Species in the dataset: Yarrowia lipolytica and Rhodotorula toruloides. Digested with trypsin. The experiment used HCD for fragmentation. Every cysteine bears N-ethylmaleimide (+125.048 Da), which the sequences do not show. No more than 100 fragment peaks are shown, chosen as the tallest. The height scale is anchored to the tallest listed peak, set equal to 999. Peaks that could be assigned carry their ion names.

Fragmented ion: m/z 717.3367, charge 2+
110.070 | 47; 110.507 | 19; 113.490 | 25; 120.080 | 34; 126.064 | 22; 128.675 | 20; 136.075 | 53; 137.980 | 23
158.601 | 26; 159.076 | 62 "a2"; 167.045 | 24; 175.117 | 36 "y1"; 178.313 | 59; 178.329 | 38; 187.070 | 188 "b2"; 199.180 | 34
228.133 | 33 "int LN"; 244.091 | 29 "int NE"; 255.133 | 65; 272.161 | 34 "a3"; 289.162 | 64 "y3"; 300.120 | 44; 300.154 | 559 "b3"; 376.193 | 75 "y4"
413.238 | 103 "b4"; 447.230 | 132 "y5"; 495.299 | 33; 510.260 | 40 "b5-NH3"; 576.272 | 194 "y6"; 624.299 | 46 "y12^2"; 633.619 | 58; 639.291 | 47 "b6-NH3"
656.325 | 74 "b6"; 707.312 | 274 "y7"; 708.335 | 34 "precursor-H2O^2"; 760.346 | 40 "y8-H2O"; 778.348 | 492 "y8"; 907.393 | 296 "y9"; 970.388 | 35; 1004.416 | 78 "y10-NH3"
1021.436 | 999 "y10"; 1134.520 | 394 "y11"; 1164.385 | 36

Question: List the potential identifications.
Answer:
  DALLNEAMEASGGR, probability 0.99

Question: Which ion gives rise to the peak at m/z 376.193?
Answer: m/z: 376.193 | Ion: y4 | Description: the last 4 residues (SGGR), charge 1+